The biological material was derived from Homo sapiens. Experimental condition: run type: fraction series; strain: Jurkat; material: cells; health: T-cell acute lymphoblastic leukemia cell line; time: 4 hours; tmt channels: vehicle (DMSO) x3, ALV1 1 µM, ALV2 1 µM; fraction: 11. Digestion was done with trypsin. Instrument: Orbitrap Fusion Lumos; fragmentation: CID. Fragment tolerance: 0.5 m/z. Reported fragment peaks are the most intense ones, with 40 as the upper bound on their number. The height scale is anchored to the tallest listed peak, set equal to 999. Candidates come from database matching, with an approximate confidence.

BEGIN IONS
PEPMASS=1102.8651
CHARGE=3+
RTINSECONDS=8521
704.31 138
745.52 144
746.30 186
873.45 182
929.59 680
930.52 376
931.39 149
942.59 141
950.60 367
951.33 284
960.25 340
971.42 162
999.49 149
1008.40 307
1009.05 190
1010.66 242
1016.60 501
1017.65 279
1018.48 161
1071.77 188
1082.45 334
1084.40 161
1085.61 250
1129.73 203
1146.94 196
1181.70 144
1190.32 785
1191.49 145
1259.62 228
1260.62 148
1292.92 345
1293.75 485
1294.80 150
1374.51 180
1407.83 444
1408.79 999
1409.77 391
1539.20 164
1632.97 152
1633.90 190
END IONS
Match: [TMT6plex]-VATMLQQQYDPQSQAEDQSPDSGDLLGR
Confidence: 90%
Molecular formula: C135[13C]4H221N38[15N]O52S | Precursor mass error: +1.9 ppm | Bonds covered: 10 of 27 | Observed mass: 3305.573 Da | Order not fixed by the main ion series: V1-L5, P11-Q12, S13-A15, P20-R28
Fragment annotation: b5 = 745.52 | y9 = 929.59 | y9+i = 930.52 | y18(2+) = 950.60 | b15-H2O(2+) = 951.33 | b15(2+) = 960.25 | y19(2+) = 1008.40 | y10 = 1016.60 | y10+i = 1017.65 | b17(2+) = 1082.45 | b8 = 1129.73 | y12 = 1259.62 | y12+i = 1260.62 | b9 = 1292.92 | b10 = 1407.83 | b12 = 1632.97 | b12+i = 1633.90